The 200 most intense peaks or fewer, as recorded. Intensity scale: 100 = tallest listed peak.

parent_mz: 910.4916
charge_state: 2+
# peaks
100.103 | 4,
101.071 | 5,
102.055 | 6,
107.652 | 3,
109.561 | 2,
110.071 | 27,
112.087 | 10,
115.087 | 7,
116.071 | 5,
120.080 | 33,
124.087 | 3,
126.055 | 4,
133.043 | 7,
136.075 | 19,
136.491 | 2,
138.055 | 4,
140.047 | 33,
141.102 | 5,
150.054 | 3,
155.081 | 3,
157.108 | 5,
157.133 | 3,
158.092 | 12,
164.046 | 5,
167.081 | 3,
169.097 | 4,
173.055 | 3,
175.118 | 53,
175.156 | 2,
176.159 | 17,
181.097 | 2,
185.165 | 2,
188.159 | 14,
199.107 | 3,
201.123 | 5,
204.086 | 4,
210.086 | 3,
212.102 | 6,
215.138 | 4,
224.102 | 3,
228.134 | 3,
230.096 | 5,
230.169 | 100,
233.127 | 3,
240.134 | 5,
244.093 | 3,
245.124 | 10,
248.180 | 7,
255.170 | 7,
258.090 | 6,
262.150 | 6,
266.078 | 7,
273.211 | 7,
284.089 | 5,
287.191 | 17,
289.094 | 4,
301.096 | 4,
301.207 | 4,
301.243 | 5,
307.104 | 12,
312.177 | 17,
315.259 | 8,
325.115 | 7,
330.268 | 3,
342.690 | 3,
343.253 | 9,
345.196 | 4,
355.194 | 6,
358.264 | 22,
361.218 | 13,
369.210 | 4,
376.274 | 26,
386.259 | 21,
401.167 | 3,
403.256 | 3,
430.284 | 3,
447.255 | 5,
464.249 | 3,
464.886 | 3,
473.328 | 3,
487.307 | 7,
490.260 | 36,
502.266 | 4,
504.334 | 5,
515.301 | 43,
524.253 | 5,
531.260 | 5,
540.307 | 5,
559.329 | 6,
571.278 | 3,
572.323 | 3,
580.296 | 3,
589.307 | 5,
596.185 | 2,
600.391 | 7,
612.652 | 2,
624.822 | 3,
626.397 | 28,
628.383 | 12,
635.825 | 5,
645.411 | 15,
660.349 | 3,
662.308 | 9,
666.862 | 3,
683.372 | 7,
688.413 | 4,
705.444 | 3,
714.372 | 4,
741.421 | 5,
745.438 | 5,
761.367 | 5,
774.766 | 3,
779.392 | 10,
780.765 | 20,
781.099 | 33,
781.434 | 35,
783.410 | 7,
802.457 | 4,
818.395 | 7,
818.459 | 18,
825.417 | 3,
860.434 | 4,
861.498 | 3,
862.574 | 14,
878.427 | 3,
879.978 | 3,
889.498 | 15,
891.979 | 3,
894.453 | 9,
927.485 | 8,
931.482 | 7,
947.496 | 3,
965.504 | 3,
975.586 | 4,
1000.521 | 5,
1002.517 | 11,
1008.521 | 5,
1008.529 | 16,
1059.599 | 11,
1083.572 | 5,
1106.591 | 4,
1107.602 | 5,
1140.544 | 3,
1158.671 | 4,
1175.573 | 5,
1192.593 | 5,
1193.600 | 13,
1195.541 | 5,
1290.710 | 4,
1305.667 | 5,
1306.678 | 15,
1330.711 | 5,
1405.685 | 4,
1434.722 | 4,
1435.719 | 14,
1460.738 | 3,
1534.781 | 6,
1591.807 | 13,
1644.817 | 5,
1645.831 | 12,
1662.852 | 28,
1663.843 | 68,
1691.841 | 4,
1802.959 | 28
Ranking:
1. (tmt)-GVEIW(kyn)ALGVGDEVSR 90%
Modifications: a TMT 6/10/11-plex tag on the N-terminus and oxidation to kynurenine on W5
Formula: C77[13C]4H131N20[15N]O26
Error: +0.4 ppm
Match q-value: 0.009
From protein: VWFA domain-containing protein (NEMVEDRAFT_v1g224783, A7TB95)
Location: 79-93
Species: Nematostella vectensis
Measured neutral mass: 1818.969 Da
Residues the ladder does not order: G10-D11
Annotation: y1 (175.118); y2 (262.150); y3 (361.218); y4 (490.260); y6 (662.308); y8 (818.395); y9 (931.482); y10 (1002.517); y11 (1192.593); y12 (1305.667); y13 (1434.722); b1 (287.191); b2 (386.259); b3 (515.301); b4 (628.383); b5 (818.459); b6 (889.498); b8 (1059.599); b9 (1158.671); b11 (1330.711); y1-H2O (157.108); y1-NH3 (158.092); y2-NH3 (245.124); y11-NH3 (1175.573); a2 (358.264); a3 (487.307); a4 (600.391); a6 (861.498); int. VGDE (401.167); imm. E (102.055); imm. R-NH3 (112.087); whole tag (230.169)

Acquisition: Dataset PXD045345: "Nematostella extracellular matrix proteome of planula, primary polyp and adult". The specimen is from Nematostella vectensis. Experimental condition: material: decellularized mesoglea (extracellular matrix). enzyme=trypsin. Mass spectrometer: Q Exactive.